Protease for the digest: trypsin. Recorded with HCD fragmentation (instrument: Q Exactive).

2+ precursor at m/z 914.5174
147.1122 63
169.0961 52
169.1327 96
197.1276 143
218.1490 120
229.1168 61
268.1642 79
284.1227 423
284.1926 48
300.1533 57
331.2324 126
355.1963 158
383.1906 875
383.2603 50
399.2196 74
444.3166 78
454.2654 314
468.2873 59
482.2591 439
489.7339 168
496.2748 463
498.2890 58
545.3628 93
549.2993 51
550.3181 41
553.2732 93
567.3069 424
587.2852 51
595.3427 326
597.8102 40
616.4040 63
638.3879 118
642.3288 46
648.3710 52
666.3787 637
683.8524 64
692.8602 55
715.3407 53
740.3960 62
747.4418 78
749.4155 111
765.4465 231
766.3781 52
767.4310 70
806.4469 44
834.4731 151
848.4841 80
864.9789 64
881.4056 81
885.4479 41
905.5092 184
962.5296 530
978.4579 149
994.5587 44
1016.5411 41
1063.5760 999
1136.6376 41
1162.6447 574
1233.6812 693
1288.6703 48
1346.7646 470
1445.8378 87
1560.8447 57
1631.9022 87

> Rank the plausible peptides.
  VPADVLAVTGASMATLLAK (prob. 99%)

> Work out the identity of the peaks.
m/z 147.11: y1
m/z 169.10: internal-PA
m/z 169.13: a2
m/z 197.13: b2
m/z 218.15: y2
m/z 268.16: b3
m/z 284.12: internal-PAD
m/z 331.23: y3
m/z 355.20: a4
m/z 383.19: b4
m/z 383.26: internal-VLAV
m/z 399.22: internal-ADVL
m/z 444.32: y4
m/z 454.27: a5
m/z 482.26: b5
m/z 496.27: internal-PADVL
m/z 545.36: y5
m/z 567.31: internal-PADVLA
m/z 595.34: b6
m/z 616.40: y6
m/z 638.39: a7
m/z 648.37: b7-H2O
m/z 666.38: b7
m/z 747.44: y7
m/z 765.45: b8
m/z 834.47: y8
m/z 848.48: b9-H2O
m/z 864.98: y18++
m/z 905.51: y9
m/z 962.53: y10
m/z 994.56: b11
m/z 1063.58: y11
m/z 1162.64: y12
m/z 1233.68: y13
m/z 1346.76: y14
m/z 1445.84: y15
m/z 1631.90: y17

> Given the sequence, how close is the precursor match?
+1.5 ppm, based on a calculated m/z of 914.5161.

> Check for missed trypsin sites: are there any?
None were missed.

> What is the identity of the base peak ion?
The identity of the m/z 1063.5760 peak is y11: the last 11 residues (TGASMATLLAK), charge 1+.

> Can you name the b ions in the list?
b2, b3, b4, b5, b6, b7, b8 and b11.